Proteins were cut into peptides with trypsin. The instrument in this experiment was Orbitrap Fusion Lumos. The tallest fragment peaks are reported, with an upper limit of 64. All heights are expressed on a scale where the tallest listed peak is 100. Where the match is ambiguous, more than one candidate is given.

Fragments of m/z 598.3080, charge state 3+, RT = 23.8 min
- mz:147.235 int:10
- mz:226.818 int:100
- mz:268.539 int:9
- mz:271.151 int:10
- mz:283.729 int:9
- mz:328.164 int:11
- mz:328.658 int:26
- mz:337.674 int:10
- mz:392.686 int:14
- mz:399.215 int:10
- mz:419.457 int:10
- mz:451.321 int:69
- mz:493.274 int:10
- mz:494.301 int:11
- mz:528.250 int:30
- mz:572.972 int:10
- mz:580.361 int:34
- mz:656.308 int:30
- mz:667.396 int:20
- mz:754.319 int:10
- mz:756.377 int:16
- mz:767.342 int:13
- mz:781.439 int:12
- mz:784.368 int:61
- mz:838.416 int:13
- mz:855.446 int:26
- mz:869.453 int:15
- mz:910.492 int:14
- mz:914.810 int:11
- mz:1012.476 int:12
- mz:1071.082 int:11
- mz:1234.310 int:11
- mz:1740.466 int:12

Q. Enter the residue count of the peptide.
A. Residues: 12.

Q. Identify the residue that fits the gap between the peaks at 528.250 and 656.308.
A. The spacing comes out at 128.058. That corresponds to glutamine (Q), residue mass 128.059.

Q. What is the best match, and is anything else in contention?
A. NRQEQQVENSEK(+304.21)
Confidence: 99%

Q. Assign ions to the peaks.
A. 271.151 = b2+, 328.658 = b5++, 392.686 = b6++, 399.215 = b3+, 451.321 = y1+, 528.250 = b4+, 580.361 = y2+, 656.308 = b5+, 667.396 = y3+, 756.377 = a6+, 767.342 = b6-NH3+, 781.439 = y4+, 784.368 = b6+, 910.492 = y5+, 1012.476 = b8+

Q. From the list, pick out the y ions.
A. y1, y2, y3, y4 and y5.